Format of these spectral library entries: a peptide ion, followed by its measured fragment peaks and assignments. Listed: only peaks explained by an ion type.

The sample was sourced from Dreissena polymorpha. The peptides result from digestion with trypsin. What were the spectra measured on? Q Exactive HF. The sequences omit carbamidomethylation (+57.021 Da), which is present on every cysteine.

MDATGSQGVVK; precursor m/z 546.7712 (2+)
• mz[84.081]=452 <imm(K-NH3)>
• mz[88.040]=74 <imm(D)>
• mz[101.071]=65 <imm(Q)>
• mz[104.053]=999 <imm(M)>
• mz[129.102]=591 <y1-H2O+>
• mz[130.086]=246 <y1-NH3+>
• mz[147.113]=395 <y1+>
• mz[219.079]=397 <a2+>
• mz[246.181]=115 <y2+>
• mz[247.074]=946 <b2+>
• mz[285.155]=73 <internal QGV>
• mz[318.115]=277 <b3+>
• mz[402.269]=109 <y4+>
• mz[674.381]=523 <y7+>
• mz[775.429]=367 <y8+>
• mz[846.466]=306 <y9+>
ID confidence: near certain, 99%

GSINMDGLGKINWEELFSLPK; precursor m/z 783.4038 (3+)
• mz[171.111]=43 <internal GL>
• mz[173.128]=78 <internal SI-CO>
• mz[183.111]=41 <internal SI-H2O>
• mz[183.149]=77 <internal LP-CO>
• mz[186.124]=305 <internal GK>
• mz[201.124]=55 <internal SI>
• mz[211.144]=138 <internal LP>
• mz[226.155]=317 <y2-H2O+>
• mz[228.135]=276 <internal IN>
• mz[240.134]=266 <b3-H2O+>
• mz[244.166]=999 <y2+>
• mz[246.091]=65 <internal NM>
• mz[258.146]=57 <b3+>
• mz[357.247]=152 <y3+>
• mz[372.184]=145 <b4+>
• mz[444.276]=142 <y4+>
• mz[591.352]=156 <y5+>
• mz[704.424]=61 <y6+>
• mz[833.483]=56 <y7+>
• mz[945.507]=54 <y8-NH3+>
• mz[946.516]=55 <y8-NH3+ isotope>
• mz[962.504]=179 <y8+>
• mz[973.480]=57 <b10+>
• mz[1148.586]=81 <y9+>
• mz[1262.639]=233 <y10+>
• mz[1375.722]=84 <y11+>
• mz[1376.730]=87 <y11+ isotope>
ID confidence: near certain, 99%

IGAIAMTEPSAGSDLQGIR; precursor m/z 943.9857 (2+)
• mz[157.134]=25 <internal AI-CO>
• mz[171.112]=118 <b2+>
• mz[175.119]=82 <y1+>
• mz[185.128]=35 <internal AI>
• mz[214.155]=22 <a3+>
• mz[242.150]=318 <b3+>
• mz[313.187]=211 <internal GAIA>
• mz[770.408]=28 <y7-H2O+>
• mz[916.481]=61 <y9+>
• mz[1003.516]=36 <y10+>
• mz[1100.570]=999 <y11+>
• mz[1211.595]=28 <y12-H2O+>
• mz[1229.614]=159 <y12+>
• mz[1330.660]=313 <y13+>
• mz[1461.698]=170 <y14+>
• mz[1532.740]=173 <y15+>
ID confidence: near certain, 99%

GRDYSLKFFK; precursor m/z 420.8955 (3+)
• mz[120.081]=814 <imm(F)>
• mz[129.102]=999 <y1-H2O+>
• mz[130.087]=236 <y1-NH3+>
• mz[136.076]=267 <imm(Y)>
• mz[147.113]=242 <y1+>
• mz[197.102]=75 <b2-NH3+>
• mz[214.129]=21 <b2+>
• mz[251.101]=27 <internal YS>
• mz[276.170]=32 <y2-H2O+>
• mz[294.182]=155 <y2+>
• mz[312.131]=19 <b3-NH3+>
• mz[329.157]=194 <b3+>
• mz[423.235]=19 <y3-H2O+>
• mz[441.250]=155 <y3+>
• mz[464.224]=37 <a4+>
• mz[475.248]=28 <b8-H2O++>
• mz[484.252]=60 <b8++>
• mz[492.218]=96 <b4+>
• mz[551.254]=105 <a5+>
• mz[561.238]=82 <b5-H2O+>
• mz[569.339]=73 <y4+>
• mz[579.251]=208 <b5+>
• mz[664.342]=192 <a6+>
• mz[692.333]=128 <b6+>
• mz[820.427]=71 <b7+>
ID confidence: near certain, 99%

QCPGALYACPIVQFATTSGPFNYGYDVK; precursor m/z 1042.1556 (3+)
• mz[226.119]=165 <internal PGA>
• mz[228.135]=317 <internal VQ>
• mz[246.181]=267 <y2+>
• mz[289.097]=484 <b2+>
• mz[302.150]=92 <internal GPF>
• mz[310.213]=276 <internal PIV>
• mz[336.118]=85 <internal GYD>
• mz[339.201]=202 <internal PGAL>
• mz[359.170]=155 <internal PFN>
• mz[361.208]=225 <y3+>
• mz[371.172]=231 <internal CPI>
• mz[426.144]=234 <b4-NH3+>
• mz[438.272]=287 <internal PIVQ>
• mz[442.211]=173 <internal ACPI>
• mz[497.180]=405 <b5-NH3+>
• mz[502.269]=109 <internal PGALY>
• mz[524.274]=84 <y4+>
• mz[573.302]=176 <internal PGALYA>
• mz[581.293]=543 <y5+>
• mz[610.268]=299 <b6-NH3+>
• mz[627.290]=372 <b6+>
• mz[744.363]=314 <y6+>
• mz[790.358]=225 <b7+>
• mz[843.378]=155 <b8-H2O+>
• mz[844.366]=163 <b8-NH3+>
• mz[858.395]=275 <y7+>
• mz[861.393]=390 <b8+>
• mz[1003.418]=187 <b9-H2O+>
• mz[1102.520]=733 <y9+>
• mz[1142.525]=88 <y10-NH3+>
• mz[1159.543]=999 <y10+>
• mz[1213.552]=153 <b11-H2O+>
• mz[1231.570]=262 <b11+>
• mz[1246.576]=731 <y11+>
• mz[1330.625]=229 <b12+>
• mz[1347.626]=274 <y12+>
• mz[1448.668]=387 <y13+>
• mz[1519.707]=304 <y14+>
• mz[1666.768]=183 <y15+>
ID confidence: near certain, 99%